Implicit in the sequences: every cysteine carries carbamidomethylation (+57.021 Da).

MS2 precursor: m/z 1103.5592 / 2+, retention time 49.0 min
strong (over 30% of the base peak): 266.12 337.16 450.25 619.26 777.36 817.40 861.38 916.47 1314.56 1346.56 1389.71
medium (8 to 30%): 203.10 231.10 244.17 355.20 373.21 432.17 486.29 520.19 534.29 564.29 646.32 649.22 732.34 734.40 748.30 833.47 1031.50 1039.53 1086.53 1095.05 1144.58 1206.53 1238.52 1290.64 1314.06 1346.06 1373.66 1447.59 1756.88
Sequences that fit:
* GAHAINGLVNDIDVPADKDSGK - 99%
Elemental formula: C93H152N28O34
Calculated monoisotopic mass: 2205.1026 Da
Precursor error: +0.6 ppm
Intensity explained: 47%
Bonds covered: 12 of 21
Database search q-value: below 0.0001
From protein: Geranylgeranyl diphosphate reductase, chloroplastic (GGR, D7FRX5)
Protein's organism: Ectocarpus siliculosus
Precursor neutral mass: 2205.104 Da
Order taken from the database: G1-A2, G7-L8, N10-D11, P15-D17, K18-K22
Peaks accounted for: 817.40 y8, 337.16 b4, 266.12 b3, 1389.71 b14, 450.25 b5, 916.47 y9, 1095.05 prec-NH3^2, 734.40 b8, 1290.64 b13, 534.29 y5, 1373.66 y13, 564.29 b6, 1031.50 y10, 1756.88 y17, 1144.58 y11, 1039.53 y20^2

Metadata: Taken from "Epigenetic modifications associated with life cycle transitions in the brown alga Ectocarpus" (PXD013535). Species of origin: Ectocarpus siliculosus. Experimental condition: strain: Ec32; material: histones from isolated nuclei; extract: acid-extracted histones, SDS-PAGE gel band, protease digest. The sample was digested using trypsin. The instrument in this experiment was Q Exactive HF-X; ions were fragmented by HCD.